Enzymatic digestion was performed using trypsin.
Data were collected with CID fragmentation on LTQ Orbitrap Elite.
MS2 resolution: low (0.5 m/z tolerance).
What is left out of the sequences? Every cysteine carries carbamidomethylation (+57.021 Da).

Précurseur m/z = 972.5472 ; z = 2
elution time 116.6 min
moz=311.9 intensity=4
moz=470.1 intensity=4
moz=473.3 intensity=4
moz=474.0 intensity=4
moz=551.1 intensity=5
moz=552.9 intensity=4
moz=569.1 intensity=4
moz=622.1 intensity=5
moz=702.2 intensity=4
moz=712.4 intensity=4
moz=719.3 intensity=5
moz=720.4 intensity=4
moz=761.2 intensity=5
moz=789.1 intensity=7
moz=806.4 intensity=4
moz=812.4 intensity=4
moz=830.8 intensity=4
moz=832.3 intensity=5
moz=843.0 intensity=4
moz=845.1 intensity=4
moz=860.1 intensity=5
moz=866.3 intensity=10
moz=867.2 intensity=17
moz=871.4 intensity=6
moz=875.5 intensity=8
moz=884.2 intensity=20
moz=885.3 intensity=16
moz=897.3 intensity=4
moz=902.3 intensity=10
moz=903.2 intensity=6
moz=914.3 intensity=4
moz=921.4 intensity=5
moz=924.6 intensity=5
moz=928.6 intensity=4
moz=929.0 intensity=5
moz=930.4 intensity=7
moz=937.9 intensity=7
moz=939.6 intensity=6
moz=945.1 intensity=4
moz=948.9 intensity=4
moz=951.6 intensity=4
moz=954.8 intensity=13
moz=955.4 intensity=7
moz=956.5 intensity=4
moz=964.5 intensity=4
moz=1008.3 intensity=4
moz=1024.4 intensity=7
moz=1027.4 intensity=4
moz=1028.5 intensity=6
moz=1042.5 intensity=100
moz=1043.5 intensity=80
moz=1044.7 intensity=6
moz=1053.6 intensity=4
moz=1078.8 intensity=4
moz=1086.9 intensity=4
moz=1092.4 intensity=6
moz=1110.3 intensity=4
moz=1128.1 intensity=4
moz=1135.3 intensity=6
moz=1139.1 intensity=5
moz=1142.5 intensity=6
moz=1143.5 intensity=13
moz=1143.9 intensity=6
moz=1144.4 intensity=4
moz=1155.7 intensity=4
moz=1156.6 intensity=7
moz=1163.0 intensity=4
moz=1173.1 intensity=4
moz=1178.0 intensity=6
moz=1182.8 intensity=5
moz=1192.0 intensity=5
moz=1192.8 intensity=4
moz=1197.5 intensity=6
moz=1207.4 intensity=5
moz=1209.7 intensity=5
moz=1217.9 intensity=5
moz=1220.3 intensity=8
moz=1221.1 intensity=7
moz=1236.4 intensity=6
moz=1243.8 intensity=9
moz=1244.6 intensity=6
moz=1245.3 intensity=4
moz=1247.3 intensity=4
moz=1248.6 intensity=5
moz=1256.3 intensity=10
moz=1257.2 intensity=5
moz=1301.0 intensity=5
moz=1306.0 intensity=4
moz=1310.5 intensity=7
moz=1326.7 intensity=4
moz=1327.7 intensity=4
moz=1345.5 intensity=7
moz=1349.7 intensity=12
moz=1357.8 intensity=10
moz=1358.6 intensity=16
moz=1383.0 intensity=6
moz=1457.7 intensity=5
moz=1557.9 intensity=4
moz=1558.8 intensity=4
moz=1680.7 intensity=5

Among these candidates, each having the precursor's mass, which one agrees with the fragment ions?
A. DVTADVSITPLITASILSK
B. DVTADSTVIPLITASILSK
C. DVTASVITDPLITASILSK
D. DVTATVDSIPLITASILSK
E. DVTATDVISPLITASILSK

Chosen: D (DVTATVDSIPLITASILSK). The b and y ions that match come to 10 for A, 10 for B, 9 for C, 13 for D and 10 for E.

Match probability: 99%
Annotation: b5-H2O+ = 470.1, y7+ = 719.3, a8+ = 761.2, b8+ = 789.1, y8+ = 832.3, b9-H2O+ = 884.2, b9+ = 902.3, b9+ isotope = 903.2, y10+ = 1042.5, y10+ isotope = 1043.5, y11+ = 1155.7, b13+ = 1326.7, b13+ isotope = 1327.7, y13+ = 1357.8, y15+ = 1557.9, y15+ isotope = 1558.8